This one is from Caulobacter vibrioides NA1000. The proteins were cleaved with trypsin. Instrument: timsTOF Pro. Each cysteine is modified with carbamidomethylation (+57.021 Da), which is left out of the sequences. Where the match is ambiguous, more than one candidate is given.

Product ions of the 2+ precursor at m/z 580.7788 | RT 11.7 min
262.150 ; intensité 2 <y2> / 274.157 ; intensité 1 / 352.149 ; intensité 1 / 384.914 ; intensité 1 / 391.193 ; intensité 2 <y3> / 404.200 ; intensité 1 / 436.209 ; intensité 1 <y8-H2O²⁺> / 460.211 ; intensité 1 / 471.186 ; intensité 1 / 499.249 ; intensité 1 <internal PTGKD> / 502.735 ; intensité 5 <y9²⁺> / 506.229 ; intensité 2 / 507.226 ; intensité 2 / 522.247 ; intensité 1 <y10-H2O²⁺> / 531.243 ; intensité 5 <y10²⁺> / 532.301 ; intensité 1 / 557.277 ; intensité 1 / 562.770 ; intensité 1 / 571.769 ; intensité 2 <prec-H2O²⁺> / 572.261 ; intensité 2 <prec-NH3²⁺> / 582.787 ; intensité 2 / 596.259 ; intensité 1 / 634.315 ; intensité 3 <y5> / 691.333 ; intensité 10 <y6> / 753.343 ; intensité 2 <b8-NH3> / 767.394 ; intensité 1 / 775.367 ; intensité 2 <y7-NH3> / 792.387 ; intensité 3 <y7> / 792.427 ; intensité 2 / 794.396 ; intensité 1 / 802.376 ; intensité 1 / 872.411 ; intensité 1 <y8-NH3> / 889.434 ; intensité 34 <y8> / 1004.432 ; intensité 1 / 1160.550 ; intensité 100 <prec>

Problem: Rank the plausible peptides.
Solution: VGDPTGKDESR
Certainty: 99%

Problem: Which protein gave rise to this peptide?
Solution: Tyrosine--tRNA ligase (tyrS, B8GWL9), residues 84 to 94.

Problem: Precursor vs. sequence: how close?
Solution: Using the theoretical m/z of 580.7807, one obtains an error of -3.3 ppm.